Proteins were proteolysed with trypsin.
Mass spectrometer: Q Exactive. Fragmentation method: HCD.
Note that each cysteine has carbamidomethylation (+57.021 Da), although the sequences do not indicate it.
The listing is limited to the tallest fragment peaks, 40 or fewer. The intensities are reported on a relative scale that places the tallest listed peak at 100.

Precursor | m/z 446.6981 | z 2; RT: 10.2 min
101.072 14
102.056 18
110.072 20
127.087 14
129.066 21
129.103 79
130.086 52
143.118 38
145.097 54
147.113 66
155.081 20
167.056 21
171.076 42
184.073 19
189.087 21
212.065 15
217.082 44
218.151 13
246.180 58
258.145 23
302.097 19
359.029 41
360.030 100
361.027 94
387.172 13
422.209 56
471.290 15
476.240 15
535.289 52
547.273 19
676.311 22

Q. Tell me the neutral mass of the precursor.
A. The expression (m/z − 1.00728) × 2 evaluates to 891.382 Da.

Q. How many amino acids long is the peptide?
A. 8 residues long.

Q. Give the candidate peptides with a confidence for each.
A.
- TDEADDVK	confident, 99%

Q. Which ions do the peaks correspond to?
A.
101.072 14 unassigned
102.056 18 Imm-E
110.072 20 unassigned
127.087 14 unassigned
129.066 21 unassigned
129.103 79 y1-H2O
130.086 52 y1-NH3
143.118 38 unassigned
145.097 54 unassigned
147.113 66 y1
155.081 20 unassigned
167.056 21 unassigned
171.076 42 unassigned
184.073 19 unassigned
189.087 21 a2
212.065 15 unassigned
217.082 44 b2
218.151 13 unassigned
246.180 58 y2
258.145 23 unassigned
302.097 19 internal ADD
359.029 41 unassigned
360.030 100 unassigned
361.027 94 unassigned
387.172 13 y7-H2O^2+
422.209 56 unassigned
471.290 15 unassigned
476.240 15 y4
535.289 52 unassigned
547.273 19 y5
676.311 22 y6

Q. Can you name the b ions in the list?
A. b2.